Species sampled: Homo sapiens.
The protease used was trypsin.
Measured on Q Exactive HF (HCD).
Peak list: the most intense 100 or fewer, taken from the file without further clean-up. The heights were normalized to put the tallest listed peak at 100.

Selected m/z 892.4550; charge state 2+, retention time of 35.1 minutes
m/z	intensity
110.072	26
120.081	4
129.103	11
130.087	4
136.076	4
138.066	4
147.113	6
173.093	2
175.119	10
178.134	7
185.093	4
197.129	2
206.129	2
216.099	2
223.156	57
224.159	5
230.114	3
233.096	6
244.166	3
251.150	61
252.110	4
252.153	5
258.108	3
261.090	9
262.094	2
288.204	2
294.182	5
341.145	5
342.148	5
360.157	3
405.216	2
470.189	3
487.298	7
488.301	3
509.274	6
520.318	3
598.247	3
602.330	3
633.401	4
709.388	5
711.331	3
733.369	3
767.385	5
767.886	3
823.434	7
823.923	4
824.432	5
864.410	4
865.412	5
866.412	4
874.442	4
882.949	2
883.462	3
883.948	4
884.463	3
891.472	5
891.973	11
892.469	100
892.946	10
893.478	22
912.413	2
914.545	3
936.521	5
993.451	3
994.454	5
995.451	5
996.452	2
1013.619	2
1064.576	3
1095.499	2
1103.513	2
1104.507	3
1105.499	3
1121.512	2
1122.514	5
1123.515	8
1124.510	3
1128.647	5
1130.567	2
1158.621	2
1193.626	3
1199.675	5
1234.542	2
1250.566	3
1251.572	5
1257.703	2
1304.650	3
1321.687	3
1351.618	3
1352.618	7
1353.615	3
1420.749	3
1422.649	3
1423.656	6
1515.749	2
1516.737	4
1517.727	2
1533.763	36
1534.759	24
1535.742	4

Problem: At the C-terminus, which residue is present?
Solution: The residue is lysine (K).

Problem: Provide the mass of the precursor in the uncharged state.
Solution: The value is 1782.895 Da, the product of (m/z − 1.00728) and 2.

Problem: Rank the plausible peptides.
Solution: HLPDQEQLNSLSQFK
Match probability: 0.99

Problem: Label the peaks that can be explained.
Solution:
147.113 → y1 +K
294.182 → y2 +F
509.274 → y4 +SQ
709.388 → y6 +SL
823.434 → y7 +N
936.521 → y8 +L
1064.576 → y9 +Q
1193.626 → y10 +E
1321.687 → y11 +Q
1533.763 → y13 +PD
767.385 → y13^2
823.923 → y14^2 +L
251.150 → b2 +HL
129.103 → y1-18
130.087 → y1-17
405.216 → y3-17
1304.650 → y11-17
1515.749 → y13-18
1516.737 → y13-17
223.156 → a2
883.948 → parent-17^2
216.099 → internal SQ
230.114 → internal QE-28
258.108 → internal QE
341.145 → internal PDQ
470.189 → internal PDQE
598.247 → internal PDQEQ
711.331 → internal PDQEQL
110.072 → imm H
120.081 → imm F
224.159 → a2 13C
252.153 → b2 13C
767.886 → y13^2 13C
824.432 → y14^2 13C
1517.727 → y13-17 13C
1534.759 → y13 13C
Likely interfering peptide: EMVATQQEMMDAQLR (2+), giving y1 175.119, b2 261.090, y2 288.204, b3 360.157, y4 487.298, y5 602.330, y6 733.369, y7 864.410, y8 993.451, y9 1121.512